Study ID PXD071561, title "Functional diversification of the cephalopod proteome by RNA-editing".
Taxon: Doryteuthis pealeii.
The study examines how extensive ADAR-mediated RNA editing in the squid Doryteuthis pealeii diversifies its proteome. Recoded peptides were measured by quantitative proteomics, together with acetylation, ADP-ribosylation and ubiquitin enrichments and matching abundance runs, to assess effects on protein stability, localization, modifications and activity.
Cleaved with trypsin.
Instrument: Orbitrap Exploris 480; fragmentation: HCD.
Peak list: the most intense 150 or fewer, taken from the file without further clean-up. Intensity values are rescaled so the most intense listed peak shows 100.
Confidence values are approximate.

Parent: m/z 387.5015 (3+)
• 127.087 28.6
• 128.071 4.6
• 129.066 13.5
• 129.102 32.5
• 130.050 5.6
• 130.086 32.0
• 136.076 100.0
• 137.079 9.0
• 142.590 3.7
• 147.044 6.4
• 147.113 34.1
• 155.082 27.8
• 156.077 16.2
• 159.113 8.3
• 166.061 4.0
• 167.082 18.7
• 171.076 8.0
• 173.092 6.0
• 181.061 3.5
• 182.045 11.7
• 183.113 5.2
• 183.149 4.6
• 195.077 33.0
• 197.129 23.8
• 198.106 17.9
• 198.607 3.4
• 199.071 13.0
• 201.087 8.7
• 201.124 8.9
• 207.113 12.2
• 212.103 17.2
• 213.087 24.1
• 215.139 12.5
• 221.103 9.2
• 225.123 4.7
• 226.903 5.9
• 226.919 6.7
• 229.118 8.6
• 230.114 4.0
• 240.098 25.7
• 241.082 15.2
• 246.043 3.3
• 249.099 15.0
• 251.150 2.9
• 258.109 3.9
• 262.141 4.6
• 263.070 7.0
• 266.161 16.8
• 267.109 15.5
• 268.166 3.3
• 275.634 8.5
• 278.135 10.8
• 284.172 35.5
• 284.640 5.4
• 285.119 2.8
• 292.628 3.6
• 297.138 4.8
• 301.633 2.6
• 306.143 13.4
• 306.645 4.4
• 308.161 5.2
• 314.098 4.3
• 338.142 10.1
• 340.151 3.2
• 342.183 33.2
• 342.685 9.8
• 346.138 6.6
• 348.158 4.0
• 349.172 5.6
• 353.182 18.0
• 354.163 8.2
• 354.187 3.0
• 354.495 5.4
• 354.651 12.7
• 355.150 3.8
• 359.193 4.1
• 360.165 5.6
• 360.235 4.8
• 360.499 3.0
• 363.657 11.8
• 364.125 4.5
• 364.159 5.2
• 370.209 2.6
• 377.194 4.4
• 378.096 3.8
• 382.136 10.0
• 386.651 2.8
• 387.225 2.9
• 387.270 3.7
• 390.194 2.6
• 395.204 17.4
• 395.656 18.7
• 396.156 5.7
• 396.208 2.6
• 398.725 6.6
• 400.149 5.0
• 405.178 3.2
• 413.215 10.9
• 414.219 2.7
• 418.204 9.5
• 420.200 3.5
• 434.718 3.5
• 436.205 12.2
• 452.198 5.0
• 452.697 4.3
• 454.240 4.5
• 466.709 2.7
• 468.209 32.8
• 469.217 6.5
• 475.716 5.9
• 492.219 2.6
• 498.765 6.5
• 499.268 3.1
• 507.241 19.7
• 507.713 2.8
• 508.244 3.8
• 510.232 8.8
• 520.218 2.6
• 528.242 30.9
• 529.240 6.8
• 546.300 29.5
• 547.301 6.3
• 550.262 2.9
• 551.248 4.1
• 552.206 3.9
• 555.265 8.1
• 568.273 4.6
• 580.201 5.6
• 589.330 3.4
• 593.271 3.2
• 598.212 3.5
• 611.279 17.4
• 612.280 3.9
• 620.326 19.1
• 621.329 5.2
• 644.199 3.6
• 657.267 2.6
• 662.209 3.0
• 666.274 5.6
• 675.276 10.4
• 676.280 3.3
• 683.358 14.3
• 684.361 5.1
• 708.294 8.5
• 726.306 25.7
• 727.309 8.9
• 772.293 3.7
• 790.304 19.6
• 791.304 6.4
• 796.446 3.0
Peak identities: y2 284.172 | y1 147.113 | b4-H2O 468.209 | y1-H2O 129.102 | y1-NH3 130.086 | y4 528.242 | b2-H2O 240.098 | y6-CH4SO 726.306 | y6 790.304 | y6++ 395.656 | b3-H2O 353.182 | y3-H2O++ 198.106 | y5-CH4SO 611.279 | y3-H2O 395.204 | y2-H2O 266.161 | b2-NH3 241.082 | y5-CH4SO++ 306.143 | y3++ 207.113 | y6-CH4SO++ 363.657 | y3 413.215 | y5 675.276 | y5++ 338.142 | int DEH 382.136 | y6-CH4SO M+1 727.309 | y4-H2O 510.232 | b3-NH3 354.163 | y4 M+1 529.240 | b4-H2O M+1 469.217 | y6 M+1 791.304 | y6++ M+1 396.156 | y6-CH4SO++ M+1 364.159 | y7++ 452.198 | int DEH-H2O 364.125 | y5-CH4SO++ M+1 306.645 | y7++ M+1 452.697 | a2 230.114 | b2 258.109 | y5-CH4SO M+1 612.280 | int DM(+15.99)D 378.096 | y2++ 142.590 | y6-H2O 772.293 | y7-CH4SO++ 420.200 | y3-H2O++ M+1 198.607 | y5 M+1 676.280 | b3-H2O M+1 354.187 | y8-H2O++ 507.713 | y3 M+1 414.219 | y3-H2O M+1 396.208 | y5-H2O 657.267
Rank 1: QELDM(+15.99)DEHK 99%
PTMs: oxidation on M5 | Theoretical neutral mass: 1159.4816 Da | Precursor error: +1.0 ppm | Explained intensity: 39% | Bonds covered: 7 of 8 | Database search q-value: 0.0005 | Neutral mass: 1159.483 Da